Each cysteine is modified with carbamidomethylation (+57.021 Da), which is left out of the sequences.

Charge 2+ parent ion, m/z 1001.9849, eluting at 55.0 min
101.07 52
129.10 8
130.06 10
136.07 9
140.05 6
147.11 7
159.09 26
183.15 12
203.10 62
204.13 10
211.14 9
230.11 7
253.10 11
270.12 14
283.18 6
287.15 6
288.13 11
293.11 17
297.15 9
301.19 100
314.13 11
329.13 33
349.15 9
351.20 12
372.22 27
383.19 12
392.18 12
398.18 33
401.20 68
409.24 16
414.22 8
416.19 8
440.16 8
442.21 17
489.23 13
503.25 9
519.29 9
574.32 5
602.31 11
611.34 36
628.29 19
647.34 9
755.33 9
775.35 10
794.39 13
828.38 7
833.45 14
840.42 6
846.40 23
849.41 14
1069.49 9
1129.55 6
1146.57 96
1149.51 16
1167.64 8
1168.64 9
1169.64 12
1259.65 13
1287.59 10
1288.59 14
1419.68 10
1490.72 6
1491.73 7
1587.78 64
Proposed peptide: WTQPACLPTDSVQFAPGK
Estimated confidence: near certain
Elemental formula: C90H135N23O27S | Error: -3.3 ppm | Backbone bonds with an ion: 13 of 17 | Observed mass: 2001.955 Da | Order taken from the database: W1-T2, P8-D10, S11-V12
Peak assignments: 101.07 [Q immonium], 129.10 [y1-H2O+], 147.11 [y1+], 159.09 [W immonium], 183.15 [internal LP-CO], 204.13 [y2+], 211.14 [internal LP], 230.11 [internal TQ], 270.12 [b2-H2O+], 283.18 [y3-H2O+], 288.13 [b2+], 297.15 [internal QPA], 301.19 [y3+], 314.13 [internal PTD], 329.13 [internal PAC], 372.22 [y4+], 398.18 [b3-H2O+], 416.19 [b3+], 442.21 [internal PACL], 519.29 [y5+], 628.29 [internal PTDSVQ], 647.34 [y6+], 794.39 [y15++], 833.45 [y8+], 849.41 [y16-H2O++], 1129.55 [y11-NH3+], 1146.57 [y11+], 1259.65 [y12+], 1419.68 [y13+], 1490.72 [y14+], 1491.73 [y14+ iso1], 1587.78 [y15+]

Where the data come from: The sample was obtained from Actinia fragacea. Experimental condition: extract: SDT buffer protein extract, trypsin digest. The protease used was trypsin. Mass spectrometer: Q Exactive HF.